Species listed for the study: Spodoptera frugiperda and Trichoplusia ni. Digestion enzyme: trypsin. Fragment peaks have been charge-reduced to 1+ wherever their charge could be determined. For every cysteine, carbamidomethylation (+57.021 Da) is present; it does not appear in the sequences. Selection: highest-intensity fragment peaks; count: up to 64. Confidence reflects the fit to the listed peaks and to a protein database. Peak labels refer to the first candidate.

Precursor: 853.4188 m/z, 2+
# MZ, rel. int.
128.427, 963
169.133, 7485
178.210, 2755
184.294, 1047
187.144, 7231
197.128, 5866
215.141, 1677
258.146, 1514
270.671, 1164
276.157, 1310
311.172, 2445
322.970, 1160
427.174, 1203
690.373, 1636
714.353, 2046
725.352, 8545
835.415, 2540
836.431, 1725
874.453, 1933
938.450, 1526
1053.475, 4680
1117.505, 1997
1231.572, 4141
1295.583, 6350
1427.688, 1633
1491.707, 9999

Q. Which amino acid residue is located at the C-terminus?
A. Lysine, written K.

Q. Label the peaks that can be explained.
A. y13 = 1491.707, a2 = 187.144, y11 = 1295.583, b2-H2O = 197.128, y9 = 1053.475, int(PVN) = 311.172, b10 = 1117.505, y8-CH4SO = 874.453, b2 = 215.141, y6 = 690.373, y8 = 938.450, y2-H2O = 258.146, y2 = 276.157

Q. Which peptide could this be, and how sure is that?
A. TIPVNQDTM[Oxidation]TVDVEK
Posterior probability: 99%